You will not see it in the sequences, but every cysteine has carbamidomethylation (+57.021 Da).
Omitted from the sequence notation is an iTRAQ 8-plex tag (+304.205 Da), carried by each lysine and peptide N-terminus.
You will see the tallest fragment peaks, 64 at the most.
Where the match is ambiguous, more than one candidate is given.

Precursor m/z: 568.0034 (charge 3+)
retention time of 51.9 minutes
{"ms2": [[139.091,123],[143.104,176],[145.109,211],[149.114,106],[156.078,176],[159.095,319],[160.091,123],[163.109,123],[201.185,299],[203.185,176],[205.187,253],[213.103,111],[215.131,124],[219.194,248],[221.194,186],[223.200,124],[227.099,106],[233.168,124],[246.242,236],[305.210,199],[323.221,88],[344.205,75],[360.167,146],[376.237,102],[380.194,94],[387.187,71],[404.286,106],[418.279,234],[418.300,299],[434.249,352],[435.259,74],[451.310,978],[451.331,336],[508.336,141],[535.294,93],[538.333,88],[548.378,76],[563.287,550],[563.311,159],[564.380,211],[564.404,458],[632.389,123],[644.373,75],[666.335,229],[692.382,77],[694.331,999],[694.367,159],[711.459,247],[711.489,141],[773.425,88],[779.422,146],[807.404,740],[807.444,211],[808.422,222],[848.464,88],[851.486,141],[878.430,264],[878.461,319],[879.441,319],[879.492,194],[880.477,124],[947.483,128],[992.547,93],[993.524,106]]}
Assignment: EEMLALFLK
Certainty: 0.99
Other contenders: none
Modifications: only the fixed ones
Chemical formula: C65[13C]14H132N16[15N]2O20S
Monoisotopic mass: 1700.9996 Da
Mass error: -6.6 ppm
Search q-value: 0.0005
Source protein: GYF domain-containing protein (GIGYF2, A0ABI7YF88)
Peaks accounted for:
305.21 whole tag
434.25 b1
451.31 y1
535.29 a2
563.29 b2
564.40 y2
666.34 a3
694.33 b3
711.46 y3
779.42 a4
807.40 b4
878.46 b5

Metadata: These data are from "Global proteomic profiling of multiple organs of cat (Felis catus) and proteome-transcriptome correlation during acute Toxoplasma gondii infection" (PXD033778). The sample is from Felis catus. Sample conditions: time: 7 days post-infection. Proteins were subjected to digestion with trypsin. Note that the instrument was TripleTOF 5600.